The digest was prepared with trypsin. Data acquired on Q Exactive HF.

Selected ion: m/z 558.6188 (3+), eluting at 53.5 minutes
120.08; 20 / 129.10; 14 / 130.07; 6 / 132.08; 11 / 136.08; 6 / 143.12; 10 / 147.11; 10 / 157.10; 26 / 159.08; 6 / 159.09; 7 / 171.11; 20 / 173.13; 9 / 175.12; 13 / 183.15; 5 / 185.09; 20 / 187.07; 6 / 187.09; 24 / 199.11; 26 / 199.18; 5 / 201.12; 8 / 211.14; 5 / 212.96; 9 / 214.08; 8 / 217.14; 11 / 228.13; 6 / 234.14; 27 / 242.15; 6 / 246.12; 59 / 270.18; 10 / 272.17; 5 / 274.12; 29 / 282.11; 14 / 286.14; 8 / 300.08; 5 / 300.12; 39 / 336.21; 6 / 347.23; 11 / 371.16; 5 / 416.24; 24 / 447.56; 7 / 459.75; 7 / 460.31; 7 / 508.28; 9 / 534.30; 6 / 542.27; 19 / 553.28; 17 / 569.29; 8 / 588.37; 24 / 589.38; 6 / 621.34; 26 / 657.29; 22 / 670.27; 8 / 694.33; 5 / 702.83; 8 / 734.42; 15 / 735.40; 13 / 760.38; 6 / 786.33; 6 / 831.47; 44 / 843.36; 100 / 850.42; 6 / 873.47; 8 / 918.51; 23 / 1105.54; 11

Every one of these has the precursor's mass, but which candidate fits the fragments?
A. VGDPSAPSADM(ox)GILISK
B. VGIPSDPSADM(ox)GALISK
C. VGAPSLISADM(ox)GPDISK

The answer is B. The matched b and y ions number 5 for A, 13 for B and 5 for C.

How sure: 0.99
Peak labels:
a2 129.10
y1 147.11
b2 157.10
y2 234.14
int GAL 242.15
b3 270.18
int PSD-H2O 282.11
int PSD 300.12
y3 347.23
int DPSA 371.16
y4 460.31
y11^2+ 553.28
b6 569.29
y6 588.37
y14-NH3^2+ 694.33
y14^2+ 702.83
y7 735.40
y8 850.42
y11 1105.54
Another precursor seems to contribute: TPSPLSYVPR, 2+, precursor 558.81. Ions: y1 175.12, b2 199.11, y2 272.17, b3 286.14, y4 534.30, y5 621.34, y6 734.42, y7 831.47, y8 918.51